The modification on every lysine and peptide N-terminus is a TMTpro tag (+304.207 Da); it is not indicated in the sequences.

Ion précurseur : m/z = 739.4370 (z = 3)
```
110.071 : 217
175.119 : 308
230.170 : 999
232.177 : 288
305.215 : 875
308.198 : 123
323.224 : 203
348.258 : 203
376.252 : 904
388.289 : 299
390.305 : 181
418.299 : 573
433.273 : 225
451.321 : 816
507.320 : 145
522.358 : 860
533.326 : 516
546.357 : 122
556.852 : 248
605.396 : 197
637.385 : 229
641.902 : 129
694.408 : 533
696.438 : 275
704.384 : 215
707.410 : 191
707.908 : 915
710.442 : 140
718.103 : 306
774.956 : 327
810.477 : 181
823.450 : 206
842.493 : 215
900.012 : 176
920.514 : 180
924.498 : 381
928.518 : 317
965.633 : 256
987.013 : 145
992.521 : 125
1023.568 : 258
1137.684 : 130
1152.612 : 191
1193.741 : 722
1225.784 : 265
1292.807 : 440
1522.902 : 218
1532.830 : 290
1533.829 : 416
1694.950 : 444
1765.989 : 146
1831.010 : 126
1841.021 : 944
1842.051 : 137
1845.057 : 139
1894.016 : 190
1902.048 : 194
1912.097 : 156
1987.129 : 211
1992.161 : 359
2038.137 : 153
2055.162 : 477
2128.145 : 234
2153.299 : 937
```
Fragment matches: 451.321 is y1 +K, 522.358 is y2 +A, 637.385 is y3 +D, 694.408 is y4 +G, 823.450 is y5 +E, 924.498 is y6 +T, 1023.568 is y7 +V, 1152.612 is y8 +E, 842.493 is y10++ +KV, 900.012 is y11++ +D, 418.299 is b1 +I, 533.326 is b2 +D, 965.633 is b3 +K, 1193.741 is b5 +VE, 1292.807 is b6 +V, 1522.902 is b8 +TE, 1694.950 is b10 +GD, 1765.989 is b11 +A, 390.305 is a1, 305.215 is cleaved tag
Proposed peptide: IDKVEVTEGDAK (confident)
Mods: only the fixed ones; Chemical formula: C79[13C]21H169N17[15N]6O31; Calculated mass: 2215.2881 Da; Error: +0.5 ppm; Backbone bonds with an ion: 11 of 11; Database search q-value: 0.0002; From protein: PHD finger protein 3 (Phf3, B2RQG2); Location: 1488-1499; Protein's organism: Mus musculus; Observed mass: 2215.289 Da; Order not shown by the fragments: none

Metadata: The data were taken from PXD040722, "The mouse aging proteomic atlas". Sampled organism(s): Mus musculus. Recorded for this sample: strain: C57BL/6J; genotype: wild type; mixed in run: ages 6, 15, 24 and 30 months. Cleaved with trypsin. MS/MS acquired on Orbitrap Fusion Lumos.